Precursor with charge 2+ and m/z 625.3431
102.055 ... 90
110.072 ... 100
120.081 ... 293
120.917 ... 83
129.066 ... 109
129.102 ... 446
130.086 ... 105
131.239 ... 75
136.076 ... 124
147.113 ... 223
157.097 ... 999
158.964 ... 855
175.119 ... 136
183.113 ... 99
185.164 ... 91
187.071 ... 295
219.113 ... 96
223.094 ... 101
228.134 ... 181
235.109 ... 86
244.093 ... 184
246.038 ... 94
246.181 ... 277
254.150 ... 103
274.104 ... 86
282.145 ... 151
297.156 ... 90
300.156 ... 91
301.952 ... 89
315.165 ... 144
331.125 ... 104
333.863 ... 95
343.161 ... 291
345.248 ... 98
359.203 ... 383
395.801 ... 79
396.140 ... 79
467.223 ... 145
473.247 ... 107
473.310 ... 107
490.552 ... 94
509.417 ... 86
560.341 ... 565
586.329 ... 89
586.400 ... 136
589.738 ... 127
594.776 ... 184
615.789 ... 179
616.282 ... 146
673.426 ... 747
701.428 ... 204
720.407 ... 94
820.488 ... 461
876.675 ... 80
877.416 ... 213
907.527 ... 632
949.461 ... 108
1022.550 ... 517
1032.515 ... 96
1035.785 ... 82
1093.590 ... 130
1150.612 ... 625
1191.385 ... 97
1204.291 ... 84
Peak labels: 147.11 y1+ +K; 246.18 y2+ +V; 345.25 y3+ +V; 473.31 y4+ +Q; 560.34 y5+ +S; 673.43 y6+ +L; 820.49 y7+ +F; 907.53 y8+ +S; 1022.55 y9+ +D; 1093.59 y10+ +A; 1150.61 y11+ +G; 157.10 b2+ +VG; 228.13 b3+ +A; 343.16 b4+ +D; 130.09 y1-NH3+; 129.10 a2+; 315.17 a4+; 129.07 GA internal; 187.07 AD internal; 235.11 SF internal; 244.09 GAD internal; 274.10 ADS internal; 331.13 GADS internal; 120.08 immonium F
Proposed sequence: VGADSFLSQVVK
Conf.: 0.99
Mods: none
Chemical formula: C56H92N14O18
Calculated monoisotopic mass: 1248.6714 Da
Precursor error: +0.2 ppm
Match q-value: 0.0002
Source protein: Copper-exporting P-type ATPase A (copA1, A0A060HNB6)
Taxon: Nitrososphaera viennensis
Observed mass: 1248.672 Da

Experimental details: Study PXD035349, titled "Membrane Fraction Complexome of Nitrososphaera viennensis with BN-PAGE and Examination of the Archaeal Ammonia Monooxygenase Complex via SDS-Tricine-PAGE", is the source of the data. Taxon: Nitrososphaera viennensis EN76. The sample: strain: EN76; material: membrane fraction; medium: freshwater medium with ammonium chloride and pyruvate; setting: continuous bioreactor culture; extract: n-dodecyl-beta-D-maltoside solubilised membrane proteins, gel bands. Peptides were produced with trypsin as the protease. The mass spectrometer used for acquisition was Q Exactive HF. The software merged each recognised isotope cluster into one peak at charge 1.